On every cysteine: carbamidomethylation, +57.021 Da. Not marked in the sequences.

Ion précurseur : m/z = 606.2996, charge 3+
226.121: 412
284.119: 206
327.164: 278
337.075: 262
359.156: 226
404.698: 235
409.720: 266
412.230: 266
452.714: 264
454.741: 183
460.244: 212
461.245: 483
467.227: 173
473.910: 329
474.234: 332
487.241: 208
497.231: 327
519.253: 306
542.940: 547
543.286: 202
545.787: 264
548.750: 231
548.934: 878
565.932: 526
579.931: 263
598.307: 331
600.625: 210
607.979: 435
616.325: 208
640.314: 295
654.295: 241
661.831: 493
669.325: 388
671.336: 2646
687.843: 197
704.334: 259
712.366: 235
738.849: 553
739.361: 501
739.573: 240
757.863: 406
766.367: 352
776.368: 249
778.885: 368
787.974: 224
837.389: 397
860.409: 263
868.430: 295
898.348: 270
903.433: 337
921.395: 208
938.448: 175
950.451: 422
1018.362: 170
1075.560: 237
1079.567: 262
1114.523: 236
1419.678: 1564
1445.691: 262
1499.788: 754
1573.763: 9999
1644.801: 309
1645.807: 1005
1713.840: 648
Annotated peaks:
ion	m/z
b3-H2O	226.121
y6-H2O^2	327.164
y7^2	404.698
y4	460.244
y8^2	461.245
parent-NH3^3	600.625
y13^2	661.831
y6	671.336
y15^2	738.849
y16-NH3^2	778.885
y10	1079.567
y14	1419.678
y16	1573.763
y17	1644.801
Candidate sequences:
1. ATAPGPEGGGTLHPNPTDK (very high, 99%)
Mods: none; Elemental formula: C77H121N23O28; Precursor error: +1.0 ppm; Matched intensity: 52%; Cleavages seen: 10 of 18; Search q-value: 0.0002; Protein: Breast cancer anti-estrogen resistance protein 1 (BCAR1, P56945); Order not shown by the fragments: A1-T2, E7-G9, G10-T11, P14-N15, P16-K19

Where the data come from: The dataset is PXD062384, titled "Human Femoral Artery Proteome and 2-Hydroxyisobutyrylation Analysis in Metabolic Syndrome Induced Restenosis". The material is from Homo sapiens. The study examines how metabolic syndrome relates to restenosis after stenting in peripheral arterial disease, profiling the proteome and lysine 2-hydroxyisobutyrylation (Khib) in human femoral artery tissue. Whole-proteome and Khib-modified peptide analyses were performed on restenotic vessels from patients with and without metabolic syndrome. Proteins were subjected to digestion with trypsin. What were the spectra measured on? timsTOF Pro. Fragments with a clear isotope pattern were recalculated as singly charged ions.